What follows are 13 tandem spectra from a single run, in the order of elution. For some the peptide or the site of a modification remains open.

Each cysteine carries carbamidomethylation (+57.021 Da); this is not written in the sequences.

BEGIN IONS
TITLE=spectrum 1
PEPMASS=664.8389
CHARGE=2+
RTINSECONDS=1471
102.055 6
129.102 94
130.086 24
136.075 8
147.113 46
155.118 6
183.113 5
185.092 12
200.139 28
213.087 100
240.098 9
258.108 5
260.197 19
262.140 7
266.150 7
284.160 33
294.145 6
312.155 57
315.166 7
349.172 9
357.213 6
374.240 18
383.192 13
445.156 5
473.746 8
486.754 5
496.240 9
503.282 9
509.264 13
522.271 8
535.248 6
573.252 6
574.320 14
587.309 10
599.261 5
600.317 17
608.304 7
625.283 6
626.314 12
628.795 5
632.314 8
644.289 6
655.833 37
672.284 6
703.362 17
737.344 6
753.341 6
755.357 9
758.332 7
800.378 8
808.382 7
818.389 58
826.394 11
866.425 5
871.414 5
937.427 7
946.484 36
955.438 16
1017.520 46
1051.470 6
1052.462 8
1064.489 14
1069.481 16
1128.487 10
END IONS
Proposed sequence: (+26)-EGVAKDEAENLK
Est. probability: 90%
Alternative assignments: -
Explained intensity: 82%
Residues whose order the peaks leave open: none
Interpreted peaks:
mz,ion
102.055,immonium E
129.102,y1-18
130.086,y1-17
147.113,y1
185.092,a2
200.139,internal AK
213.087,b2
260.197,y2
284.160,a3
294.145,b3-18
312.155,b3
315.166,internal AKD
357.213,y3-17
374.240,y3
383.192,b4
445.156,internal DEAE
473.746,y8(2+)
503.282,y4
509.264,y9(2+)
535.248,b10(2+)
574.320,y5
587.309,y11(2+)
608.304,b6-18
626.314,b6
655.833,parent-18(2+)
703.362,y6
737.344,b7-18
755.357,b7
800.378,y7-18
808.382,b8-18
818.389,y7
826.394,b8
937.427,b9-18
946.484,y8
955.438,b9
1017.520,y9
1051.470,b10-18
1052.462,b10-17
1069.481,b10

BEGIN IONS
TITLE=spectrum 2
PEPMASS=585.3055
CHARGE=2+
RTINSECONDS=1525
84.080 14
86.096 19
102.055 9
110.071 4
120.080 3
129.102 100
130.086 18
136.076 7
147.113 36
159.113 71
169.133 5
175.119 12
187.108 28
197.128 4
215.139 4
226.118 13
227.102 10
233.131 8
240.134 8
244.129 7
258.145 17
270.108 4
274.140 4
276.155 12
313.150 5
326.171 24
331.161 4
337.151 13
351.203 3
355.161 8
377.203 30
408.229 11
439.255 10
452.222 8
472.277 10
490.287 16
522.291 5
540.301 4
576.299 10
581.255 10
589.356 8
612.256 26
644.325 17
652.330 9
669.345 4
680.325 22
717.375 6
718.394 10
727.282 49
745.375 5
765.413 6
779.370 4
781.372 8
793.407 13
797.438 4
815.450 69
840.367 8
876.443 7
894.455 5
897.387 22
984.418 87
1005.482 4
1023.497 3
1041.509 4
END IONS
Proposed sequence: KDCFKLTEK isolated at M+1
Est. probability: 85%
Alternative assignments: -
Explained intensity: 32%
Residues whose order the peaks leave open: K1-D2, C3-K5
Interpreted peaks:
mz,ion
84.080,immonium K-17
86.096,immonium L/I
102.055,immonium E
120.080,immonium F
129.102,y1-18
130.086,y1-17
147.113,y1
226.118,b2-18
227.102,b2-17
244.129,b2
258.145,y2-18
276.155,y2
331.161,b5-18(2+)
377.203,y3
472.277,y4-18
490.287,y4

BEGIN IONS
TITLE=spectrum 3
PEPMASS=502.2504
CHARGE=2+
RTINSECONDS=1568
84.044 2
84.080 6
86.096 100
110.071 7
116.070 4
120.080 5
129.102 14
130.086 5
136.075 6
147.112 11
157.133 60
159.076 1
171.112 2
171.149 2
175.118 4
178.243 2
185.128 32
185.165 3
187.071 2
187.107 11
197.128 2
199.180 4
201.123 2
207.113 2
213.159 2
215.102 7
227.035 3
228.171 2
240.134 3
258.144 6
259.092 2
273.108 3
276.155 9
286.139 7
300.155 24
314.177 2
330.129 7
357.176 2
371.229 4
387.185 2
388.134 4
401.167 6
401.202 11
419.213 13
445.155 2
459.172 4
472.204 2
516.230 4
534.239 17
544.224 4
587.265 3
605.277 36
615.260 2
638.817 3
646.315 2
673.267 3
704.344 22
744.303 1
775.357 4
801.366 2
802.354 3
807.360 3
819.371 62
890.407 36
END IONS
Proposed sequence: LADVADE(me)EK
Est. probability: 90%
Alternative assignments: -
Explained intensity: 86%
Residues whose order the peaks leave open: none
Interpreted peaks:
mz,ion
84.044,immonium E-18
84.080,immonium K-17
86.096,immonium L/I
129.102,y1-18
130.086,y1-17
147.112,y1
157.133,a2
159.076,internal AD-28
171.112,internal VA
185.128,b2
187.071,internal AD
187.107,internal DV-28
215.102,internal DV
258.144,y2-18
259.092,internal DE(me)
273.108,internal E(me)E
276.155,y2
286.139,internal ADV
300.155,b3
330.129,internal ADE(me)
357.176,internal ADVA
388.134,internal DE(me)E
401.167,internal DVAD
401.202,y3-18
419.213,y3
459.172,internal ADE(me)E
516.230,y4-18
534.239,y4
587.265,y5-18
605.277,y5
704.344,y6
801.366,y7-18
819.371,y7
890.407,y8

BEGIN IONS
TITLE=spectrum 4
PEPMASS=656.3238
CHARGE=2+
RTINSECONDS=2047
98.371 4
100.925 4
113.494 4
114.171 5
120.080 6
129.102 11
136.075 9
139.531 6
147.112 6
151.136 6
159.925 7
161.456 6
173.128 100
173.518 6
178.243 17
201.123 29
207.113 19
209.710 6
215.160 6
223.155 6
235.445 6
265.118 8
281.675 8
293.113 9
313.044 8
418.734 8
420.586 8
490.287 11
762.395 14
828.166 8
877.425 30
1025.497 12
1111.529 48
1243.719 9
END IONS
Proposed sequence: TVSFDGTNSLE(me)K
Est. probability: 40%
Alternative assignments: -
Interpreted peaks:
mz,ion
120.080,immonium F
129.102,y1-18
147.112,y1
173.128,a2
201.123,b2
490.287,y4
762.395,y7
877.425,y8
1111.529,y10

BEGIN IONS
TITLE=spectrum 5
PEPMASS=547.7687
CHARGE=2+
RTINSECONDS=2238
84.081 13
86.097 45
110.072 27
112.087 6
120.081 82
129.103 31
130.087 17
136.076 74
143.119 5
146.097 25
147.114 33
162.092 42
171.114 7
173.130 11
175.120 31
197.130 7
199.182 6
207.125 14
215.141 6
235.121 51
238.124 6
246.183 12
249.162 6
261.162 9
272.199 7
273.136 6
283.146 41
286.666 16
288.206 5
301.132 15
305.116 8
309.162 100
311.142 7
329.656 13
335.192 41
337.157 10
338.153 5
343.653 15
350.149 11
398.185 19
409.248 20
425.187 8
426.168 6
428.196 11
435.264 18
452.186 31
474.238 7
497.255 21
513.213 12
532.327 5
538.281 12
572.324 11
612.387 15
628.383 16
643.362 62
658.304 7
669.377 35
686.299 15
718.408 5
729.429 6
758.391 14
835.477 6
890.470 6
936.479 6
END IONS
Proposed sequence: no peptide assigned

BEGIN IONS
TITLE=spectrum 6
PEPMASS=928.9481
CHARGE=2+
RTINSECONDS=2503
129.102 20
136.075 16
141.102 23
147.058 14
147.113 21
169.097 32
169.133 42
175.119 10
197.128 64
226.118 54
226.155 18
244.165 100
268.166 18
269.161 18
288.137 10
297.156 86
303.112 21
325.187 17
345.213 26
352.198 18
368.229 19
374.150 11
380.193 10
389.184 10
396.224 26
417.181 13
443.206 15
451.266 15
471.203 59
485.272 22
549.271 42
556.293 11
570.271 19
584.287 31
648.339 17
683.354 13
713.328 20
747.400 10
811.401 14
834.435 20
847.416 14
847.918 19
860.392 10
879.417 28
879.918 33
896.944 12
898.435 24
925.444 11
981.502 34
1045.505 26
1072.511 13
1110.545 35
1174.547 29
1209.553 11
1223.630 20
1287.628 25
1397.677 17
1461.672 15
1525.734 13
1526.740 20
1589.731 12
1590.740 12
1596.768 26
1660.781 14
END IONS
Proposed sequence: no confident match

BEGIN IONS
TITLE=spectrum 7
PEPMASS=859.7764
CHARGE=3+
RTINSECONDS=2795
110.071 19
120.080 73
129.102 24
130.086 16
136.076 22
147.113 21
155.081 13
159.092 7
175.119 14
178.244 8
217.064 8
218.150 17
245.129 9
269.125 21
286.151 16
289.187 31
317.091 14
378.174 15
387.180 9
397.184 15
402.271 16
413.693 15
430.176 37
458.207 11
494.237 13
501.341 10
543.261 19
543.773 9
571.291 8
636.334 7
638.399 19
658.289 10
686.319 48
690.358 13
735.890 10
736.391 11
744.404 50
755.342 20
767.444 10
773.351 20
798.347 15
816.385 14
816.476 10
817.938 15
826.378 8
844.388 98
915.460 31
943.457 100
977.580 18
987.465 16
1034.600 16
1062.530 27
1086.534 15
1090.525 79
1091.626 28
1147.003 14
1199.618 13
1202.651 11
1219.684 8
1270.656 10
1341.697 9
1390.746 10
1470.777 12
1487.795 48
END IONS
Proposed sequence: M(ox)S(-h2o)QLLDSAVFPGNQGGPLEHVIAAK
Est. probability: 80%
Alternative assignments: M(ox)SQLLD(-h2o)SAVFPGNQGGPLEHVIAAK (confidence 5%)
The site of the modification is ambiguous.
Interpreted peaks (best match):
mz,ion
110.071,immonium H
120.080,immonium F
129.102,y1-18
130.086,y1-17
147.113,y1
155.081,internal PG
217.064,b2
218.150,y2
245.129,internal FP
269.125,internal PGN
289.187,y3
397.184,internal PGNQ
402.271,y4
458.207,b4
501.341,y5
571.291,b5
638.399,y6
686.319,b6
735.890,y15-17(2+)
736.391,y15-17(2+) M+1
744.404,y15(2+)
755.342,b7-18
767.444,y7
773.351,b7
817.938,y16(2+)
826.378,b8-18
844.388,b8
915.460,a9
943.457,b9
977.580,y9
1034.600,y10
1062.530,a10
1090.525,b10
1091.626,y11
1202.651,y12-17
1219.684,y12
1390.746,y14
1470.777,y15-17
1487.795,y15

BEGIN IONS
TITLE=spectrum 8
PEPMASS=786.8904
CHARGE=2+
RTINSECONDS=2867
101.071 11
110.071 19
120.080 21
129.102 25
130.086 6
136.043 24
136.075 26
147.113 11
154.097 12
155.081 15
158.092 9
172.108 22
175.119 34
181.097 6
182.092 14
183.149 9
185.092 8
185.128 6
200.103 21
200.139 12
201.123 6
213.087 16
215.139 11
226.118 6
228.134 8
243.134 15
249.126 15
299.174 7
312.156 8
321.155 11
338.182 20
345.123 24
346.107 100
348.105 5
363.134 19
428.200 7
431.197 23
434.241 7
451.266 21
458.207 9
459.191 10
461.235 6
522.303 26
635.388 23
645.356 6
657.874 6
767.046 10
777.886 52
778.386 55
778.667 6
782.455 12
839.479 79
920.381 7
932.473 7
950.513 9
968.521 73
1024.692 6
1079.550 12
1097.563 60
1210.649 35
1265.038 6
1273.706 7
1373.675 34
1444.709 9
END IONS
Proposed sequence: QAM(diox)LEEGFLALYR
Est. probability: 90%
Alternative assignments: -
Explained intensity: 75%
Residues whose order the peaks leave open: none
Interpreted peaks:
mz,ion
101.071,a1
120.080,immonium F
136.075,immonium Y
158.092,y1-17
172.108,a2
175.119,y1
182.092,b2-18
185.128,internal LA
200.103,b2
215.139,internal LE-28
243.134,internal LE
321.155,y2-17
338.182,y2
345.123,b3-18
346.107,b3-17
363.134,b3
434.241,y3-17
451.266,y3
458.207,b4-18
459.191,b4-17
522.303,y4
635.388,y5
777.886,parent-18(2+)
778.386,parent-18(2+) M+1
782.455,y6
839.479,y7
920.381,b8-18
950.513,y8-18
968.521,y8
1079.550,y9-18
1097.563,y9
1210.649,y10
1373.675,y11
1444.709,y12

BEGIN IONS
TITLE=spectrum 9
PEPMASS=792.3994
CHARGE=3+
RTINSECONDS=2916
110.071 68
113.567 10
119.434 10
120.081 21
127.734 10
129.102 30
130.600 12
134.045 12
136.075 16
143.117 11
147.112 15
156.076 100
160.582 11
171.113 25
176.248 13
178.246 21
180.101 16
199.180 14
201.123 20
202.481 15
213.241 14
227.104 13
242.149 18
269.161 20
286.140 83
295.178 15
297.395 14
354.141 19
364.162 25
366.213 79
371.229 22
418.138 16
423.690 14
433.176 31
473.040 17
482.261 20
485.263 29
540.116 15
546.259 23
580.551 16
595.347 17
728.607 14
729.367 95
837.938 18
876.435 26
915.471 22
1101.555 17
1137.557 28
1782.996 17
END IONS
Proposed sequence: IGDLM(ox)IITDHINFFPEHPLH
Est. probability: 90%
Alternative assignments: -
Explained intensity: 64%
Residues whose order the peaks leave open: I1-G2, L4-M5, I6-I11, N12-F13, P15-H17
Interpreted peaks:
mz,ion
110.071,immonium H
120.081,immonium F
143.117,a2
156.076,y1
171.113,b2
227.104,internal PE
269.161,y2
286.140,b3
354.141,internal TDH
364.162,internal PEH
366.213,y3
433.176,internal GDLM(ox)
482.261,b5-64
485.263,y4-18
546.259,b5
595.347,b6-64
729.367,y6
876.435,y7
915.471,y15(2+)
1101.555,b19-18(2+)
1137.557,y9

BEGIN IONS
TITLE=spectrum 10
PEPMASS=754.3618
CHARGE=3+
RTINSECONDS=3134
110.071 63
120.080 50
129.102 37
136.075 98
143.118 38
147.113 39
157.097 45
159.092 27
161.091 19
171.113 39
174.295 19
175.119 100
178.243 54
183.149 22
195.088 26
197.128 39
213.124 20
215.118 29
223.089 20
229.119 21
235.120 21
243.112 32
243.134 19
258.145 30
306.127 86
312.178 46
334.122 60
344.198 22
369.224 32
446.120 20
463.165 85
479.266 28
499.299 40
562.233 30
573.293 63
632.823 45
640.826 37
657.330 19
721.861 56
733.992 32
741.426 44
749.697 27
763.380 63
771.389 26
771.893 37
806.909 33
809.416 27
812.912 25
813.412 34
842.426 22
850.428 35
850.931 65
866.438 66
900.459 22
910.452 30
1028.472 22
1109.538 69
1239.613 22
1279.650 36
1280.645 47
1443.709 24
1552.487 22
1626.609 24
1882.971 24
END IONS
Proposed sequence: (+26)-CFEVSAVYGLGWGHVFNHR
Est. probability: 85%
Alternative assignments: -
Explained intensity: 55%
Residues whose order the peaks leave open: C1-F2, G9-L10, G11-W12, H14-V15, F16-N17
Interpreted peaks:
mz,ion
110.071,immonium H
120.080,immonium F
136.075,immonium Y
143.118,internal AV-28
159.092,immonium W
171.113,internal AV
175.119,y1
195.088,internal GH
229.119,internal EV
258.145,internal VSA
306.127,a2
312.178,y2
334.122,b2
463.165,b3
562.233,b4
573.293,y4
721.861,y12(2+)
771.389,y13(2+)
771.893,y13(2+) M+1
806.909,y14(2+)
809.416,y6
850.428,y15(2+)
850.931,y15(2+) M+1
866.438,y7
1109.538,y9
1279.650,y11
1280.645,y11 M+1

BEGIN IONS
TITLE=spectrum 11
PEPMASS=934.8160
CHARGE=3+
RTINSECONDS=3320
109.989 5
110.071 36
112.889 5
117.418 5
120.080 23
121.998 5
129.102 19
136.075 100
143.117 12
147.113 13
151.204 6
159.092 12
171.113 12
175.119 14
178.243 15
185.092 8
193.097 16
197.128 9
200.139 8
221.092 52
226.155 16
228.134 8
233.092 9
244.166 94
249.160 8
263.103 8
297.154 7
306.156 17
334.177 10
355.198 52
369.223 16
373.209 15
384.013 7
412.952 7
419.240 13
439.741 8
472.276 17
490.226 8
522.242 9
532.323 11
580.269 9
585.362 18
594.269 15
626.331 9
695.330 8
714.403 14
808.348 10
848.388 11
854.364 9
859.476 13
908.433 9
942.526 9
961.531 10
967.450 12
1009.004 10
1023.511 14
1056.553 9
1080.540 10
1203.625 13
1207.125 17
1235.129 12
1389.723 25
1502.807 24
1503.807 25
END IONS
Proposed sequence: YGLGSSDTTPAHIISVFNN(deam)LELVEPK
Est. probability: 70%
Alternative assignments: YGLGSSDTTPAHIISVFN(deam)NLELVEPK (confidence 15%)
The site of the modification is ambiguous.
Interpreted peaks (best match):
mz,ion
110.071,immonium H
120.080,immonium F
129.102,y1-18
136.075,immonium Y
143.117,internal GL-28
147.113,y1
171.113,internal GL
193.097,a2
221.092,b2
226.155,y2-18
228.134,internal GLG
244.166,y2
306.156,internal PAH
334.177,b3
355.198,y3-18
373.209,y3
419.240,internal PAHI
472.276,y4
490.226,internal FNN(deam)L
532.323,internal PAHII
585.362,y5
594.269,b12(2+)
714.403,y6
1056.553,y9
1203.625,y10
1235.129,y23(2+)
1389.723,y12
1502.807,y13
1503.807,y13 M+1

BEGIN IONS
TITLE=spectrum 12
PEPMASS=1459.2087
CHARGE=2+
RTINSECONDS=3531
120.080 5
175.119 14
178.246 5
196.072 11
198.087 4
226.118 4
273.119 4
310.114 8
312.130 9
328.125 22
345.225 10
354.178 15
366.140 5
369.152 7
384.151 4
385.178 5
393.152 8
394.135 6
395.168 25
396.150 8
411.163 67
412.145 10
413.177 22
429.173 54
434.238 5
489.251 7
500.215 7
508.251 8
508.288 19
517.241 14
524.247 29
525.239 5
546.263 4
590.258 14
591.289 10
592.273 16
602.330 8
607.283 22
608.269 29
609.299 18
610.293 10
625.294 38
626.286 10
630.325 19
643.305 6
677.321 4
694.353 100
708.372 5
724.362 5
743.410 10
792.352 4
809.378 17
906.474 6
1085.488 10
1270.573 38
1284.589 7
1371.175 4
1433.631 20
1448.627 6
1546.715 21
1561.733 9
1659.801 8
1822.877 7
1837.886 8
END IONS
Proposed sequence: (ac)-NGNTITVPAGQYILYGQFEDGEYGIR
Est. probability: 90%
Alternative assignments: -
Explained intensity: 63%
Residues whose order the peaks leave open: N1-N3, I5-T6, V7-Q11, G16-Q17, F18-E19, G21-E22, G24-I25
Interpreted peaks:
mz,ion
120.080,immonium F
175.119,y1
196.072,b2-18
226.118,internal PAG
273.119,internal GNT
310.114,b3-18
328.125,b3
345.225,y3
354.178,internal PAGQ
411.163,b4-18
412.145,b4-17
429.173,b4
508.288,y4
517.241,internal PAGQY
524.247,b5-18
625.294,b6-18
630.325,internal PAGQYI
643.305,b6
677.321,y6-17
694.353,y6
724.362,b7-18
792.352,y7-17
809.378,y7
1085.488,y9
1270.573,y11
1433.631,y12
1546.715,y13
1659.801,y14
1822.877,y15

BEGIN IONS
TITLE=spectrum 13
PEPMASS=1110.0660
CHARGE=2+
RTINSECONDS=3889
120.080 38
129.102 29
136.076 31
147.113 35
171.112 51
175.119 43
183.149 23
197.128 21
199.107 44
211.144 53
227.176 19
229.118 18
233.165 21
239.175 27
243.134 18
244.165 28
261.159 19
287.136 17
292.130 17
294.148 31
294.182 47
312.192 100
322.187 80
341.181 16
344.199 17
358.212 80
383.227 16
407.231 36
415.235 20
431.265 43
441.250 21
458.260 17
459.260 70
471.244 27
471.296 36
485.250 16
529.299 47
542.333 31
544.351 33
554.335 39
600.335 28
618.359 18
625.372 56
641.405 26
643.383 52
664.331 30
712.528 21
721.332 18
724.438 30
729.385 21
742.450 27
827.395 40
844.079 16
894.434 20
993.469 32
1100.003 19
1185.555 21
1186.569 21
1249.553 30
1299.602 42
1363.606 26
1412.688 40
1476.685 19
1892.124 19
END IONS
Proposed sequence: TPLFLAVLNGSFMYAADLM(ox)K isolated at M+1
Est. probability: 99%
Alternative assignments: -
Explained intensity: 73%
Residues whose order the peaks leave open: T1-P2, L5-A6, G10-M13, A15-D17
Interpreted peaks:
mz,ion
120.080,immonium F
129.102,y1-18
136.076,immonium Y
147.113,y1
171.112,a2
183.149,internal PL-28
199.107,b2
211.144,internal PL
229.118,internal DL
233.165,internal LF-28
261.159,internal LF
292.130,internal GSF
294.148,y2
294.182,b3-18
312.192,b3
358.212,internal PLF
407.231,y3
431.265,a4
441.250,b4-18
458.260,y4-64
459.260,b4
471.296,internal PLFL
529.299,y5-64
542.333,internal PLFLA
554.335,b5-18
600.335,y6-64
625.372,b6-18
641.405,internal PLFLAV
643.383,b6
664.331,y6
724.438,b7-18
742.450,b7
827.395,y7
894.434,y8-64
1185.555,y11-64
1186.569,y11-64 M+1
1249.553,y11
1299.602,y12-64
1363.606,y12
1412.688,y13-64
1476.685,y13

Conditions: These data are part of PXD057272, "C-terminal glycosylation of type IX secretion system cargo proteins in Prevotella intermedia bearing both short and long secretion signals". The biological source of the sample is Prevotella intermedia ATCC 25611 = DSM 20706. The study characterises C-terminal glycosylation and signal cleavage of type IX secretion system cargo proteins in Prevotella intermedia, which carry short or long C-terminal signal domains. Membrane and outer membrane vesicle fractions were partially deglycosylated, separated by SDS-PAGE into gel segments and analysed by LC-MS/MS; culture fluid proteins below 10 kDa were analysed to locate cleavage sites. Digestion protease: trypsin. Recorded on Orbitrap Fusion Lumos.